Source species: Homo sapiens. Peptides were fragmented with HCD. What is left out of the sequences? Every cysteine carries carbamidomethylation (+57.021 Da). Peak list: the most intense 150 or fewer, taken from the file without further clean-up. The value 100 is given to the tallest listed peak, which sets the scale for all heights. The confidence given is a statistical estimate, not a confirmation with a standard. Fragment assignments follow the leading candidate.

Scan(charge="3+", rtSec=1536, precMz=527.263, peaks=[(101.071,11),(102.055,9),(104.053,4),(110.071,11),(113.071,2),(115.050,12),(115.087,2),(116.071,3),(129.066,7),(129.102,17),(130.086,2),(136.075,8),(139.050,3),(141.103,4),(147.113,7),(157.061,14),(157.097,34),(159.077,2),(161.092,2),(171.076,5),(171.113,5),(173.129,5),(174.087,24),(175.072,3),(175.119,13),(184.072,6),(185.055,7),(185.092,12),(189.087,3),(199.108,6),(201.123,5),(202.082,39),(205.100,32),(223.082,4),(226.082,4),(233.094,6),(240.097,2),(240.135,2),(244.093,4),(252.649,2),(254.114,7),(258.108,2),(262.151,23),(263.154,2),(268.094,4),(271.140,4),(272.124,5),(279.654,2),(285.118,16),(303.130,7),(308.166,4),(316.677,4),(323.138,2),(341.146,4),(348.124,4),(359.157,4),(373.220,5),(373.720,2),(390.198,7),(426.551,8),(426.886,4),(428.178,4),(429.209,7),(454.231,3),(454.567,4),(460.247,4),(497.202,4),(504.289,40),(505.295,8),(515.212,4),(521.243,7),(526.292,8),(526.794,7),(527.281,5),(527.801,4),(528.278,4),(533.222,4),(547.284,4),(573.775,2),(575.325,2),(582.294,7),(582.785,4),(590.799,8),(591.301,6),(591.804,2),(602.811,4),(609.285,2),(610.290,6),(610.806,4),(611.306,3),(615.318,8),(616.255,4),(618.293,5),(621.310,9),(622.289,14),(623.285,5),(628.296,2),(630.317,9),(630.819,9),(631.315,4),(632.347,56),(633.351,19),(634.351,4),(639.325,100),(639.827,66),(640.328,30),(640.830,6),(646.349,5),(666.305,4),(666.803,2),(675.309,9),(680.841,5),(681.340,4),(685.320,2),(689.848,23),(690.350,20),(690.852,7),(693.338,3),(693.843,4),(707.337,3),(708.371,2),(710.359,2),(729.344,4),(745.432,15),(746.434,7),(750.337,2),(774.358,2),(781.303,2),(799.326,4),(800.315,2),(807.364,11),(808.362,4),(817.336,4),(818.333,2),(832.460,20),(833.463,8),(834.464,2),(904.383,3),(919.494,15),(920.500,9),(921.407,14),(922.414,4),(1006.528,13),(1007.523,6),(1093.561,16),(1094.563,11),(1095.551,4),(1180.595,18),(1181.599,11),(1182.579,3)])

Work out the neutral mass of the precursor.
It comes to 1578.767 Da, via (m/z − 1.00728) × 3.

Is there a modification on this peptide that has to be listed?
The answer is no.

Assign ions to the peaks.
y4	504.289
y4(2+)	252.649
y5	632.347
y5(2+)	316.677
y6	745.432
y6(2+)	373.220
y7	832.460
y8	919.494
y8(2+)	460.247
y9	1006.528
y10	1093.561
y10(2+)	547.284
y11	1180.595
y11(2+)	590.799
y12(2+)	639.325
y12(3+)	426.551
y13(2+)	689.848
b2	202.082
b3	303.130
y1-H2O	115.050
y5-NH3	615.318
y5-NH3(2+)	308.166
y12-H2O(2+)	630.317
y13-H2O(2+)	680.841
b2-H2O	184.072
b2-NH3	185.055
b3-H2O	285.118
b9-H2O	817.336
a2	174.087
int. SS-H2O	157.061
int. PS-CO	157.097
int. ST-CO	161.092
int. ST-H2O	171.076
int. TP-CO	171.113
int. SL-CO	173.129
int. SS	175.072
int. PS	185.092
int. ST	189.087
int. TP	199.108
int. SL	201.123
int. PSS-H2O	254.114
int. PSS	272.124
int. PSSS	359.157
int. PSSSSS	533.222
Q immonium	101.071
y6(2+) iso1	373.720
y12(3+) iso1	426.886
y4 iso1	505.295
y11(2+) iso1	591.301
y11(2+) iso2	591.804
y12-H2O(2+) iso1	630.819
y12-H2O(2+) iso2	631.315
y5 iso1	633.351
y5 iso2	634.351
y12(2+) iso1	639.827
y12(2+) iso2	640.328
y12(2+) iso3	640.830
y13-H2O(2+) iso1	681.340
y13(2+) iso1	690.350
y13(2+) iso2	690.852
y6 iso1	746.434
b9-H2O iso1	818.333
y7 iso1	833.463
y7 iso2	834.464
y8 iso1	920.500
y9 iso1	1007.523
y10 iso1	1094.563
y11 iso1	1181.599

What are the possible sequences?
NSTPSSSSSLQKSRN
Confidence in the match: 0.99
Other possibilities: none close